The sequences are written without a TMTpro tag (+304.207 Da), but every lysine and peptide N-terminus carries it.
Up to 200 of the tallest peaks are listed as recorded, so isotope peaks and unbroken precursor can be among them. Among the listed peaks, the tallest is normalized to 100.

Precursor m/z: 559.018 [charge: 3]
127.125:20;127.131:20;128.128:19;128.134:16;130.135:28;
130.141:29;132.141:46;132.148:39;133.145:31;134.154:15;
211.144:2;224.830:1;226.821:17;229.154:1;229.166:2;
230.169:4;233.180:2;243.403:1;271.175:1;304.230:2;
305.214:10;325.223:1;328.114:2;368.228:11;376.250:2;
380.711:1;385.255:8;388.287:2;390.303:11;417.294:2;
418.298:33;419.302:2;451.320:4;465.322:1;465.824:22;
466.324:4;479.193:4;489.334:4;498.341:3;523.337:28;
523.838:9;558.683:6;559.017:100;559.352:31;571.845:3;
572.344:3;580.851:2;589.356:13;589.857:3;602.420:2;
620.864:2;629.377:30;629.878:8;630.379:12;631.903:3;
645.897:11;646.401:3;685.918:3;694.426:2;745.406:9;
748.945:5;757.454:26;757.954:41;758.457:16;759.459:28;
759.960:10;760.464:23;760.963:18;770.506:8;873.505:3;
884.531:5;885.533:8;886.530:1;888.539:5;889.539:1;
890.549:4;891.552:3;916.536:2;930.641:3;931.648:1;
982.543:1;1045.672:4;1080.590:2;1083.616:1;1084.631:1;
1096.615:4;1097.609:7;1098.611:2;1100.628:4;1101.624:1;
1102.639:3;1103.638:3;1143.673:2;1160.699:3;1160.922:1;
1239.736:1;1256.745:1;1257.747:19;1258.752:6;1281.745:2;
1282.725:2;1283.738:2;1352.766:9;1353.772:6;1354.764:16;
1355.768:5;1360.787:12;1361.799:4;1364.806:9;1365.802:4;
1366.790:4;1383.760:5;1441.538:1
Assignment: LPDDKLPLR, probability 99%
Mods: only the fixed ones
Calculated mass: 1674.0325 Da
Intensity explained: 63%
From protein: Pyruvate kinase (AZI86_13575, A0A150WJP0)
Taxon: Bdellovibrio bacteriovorus
Order taken from the database: L8-R9
What each peak is:
- 127.125: reporter
- 127.131: reporter
- 128.128: reporter
- 128.134: reporter
- 130.135: reporter
- 130.141: reporter
- 132.141: reporter
- 132.148: reporter
- 133.145: reporter
- 134.154: reporter
- 211.144: int. LP
- 271.175: y2-NH3
- 305.214: intact tag
- 328.114: int. PDD
- 368.228: y3-NH3
- 385.255: y3
- 390.303: a1
- 418.298: b1
- 419.302: b1 M+1
- 465.824: y5^2
- 466.324: y5^2 M+1
- 498.341: y4
- 523.337: y6^2
- 523.838: y6^2 M+1
- 559.017: precursor^3
- 559.352: precursor^3 M+1
- 571.845: y7-H2O^2
- 572.344: y7-NH3^2
- 580.851: y7^2
- 589.356: b5^2
- 589.857: b5^2 M+1
- 620.864: y8-NH3^2
- 629.377: y8^2
- 629.878: y8^2 M+1
- 645.897: b6^2
- 646.401: b6^2 M+1
- 685.918: b7-NH3^2
- 694.426: b7^2
- 745.406: b4
- 873.505: int. PDDKL
- 930.641: y5
- 931.648: y5 M+1
- 1045.672: y6
- 1143.673: y7-NH3
- 1160.699: y7
- 1239.736: y8-H2O
- 1257.747: y8
- 1258.752: y8 M+1

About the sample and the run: Derived from Bdellovibrio bacteriovorus HD100. Experimental condition: strain: HD100 and K-12 MG1655; material: cell pellet; genotype: wild type; medium: Ca/HEPES buffer. The digestion used trypsin. Run on Orbitrap Fusion Lumos.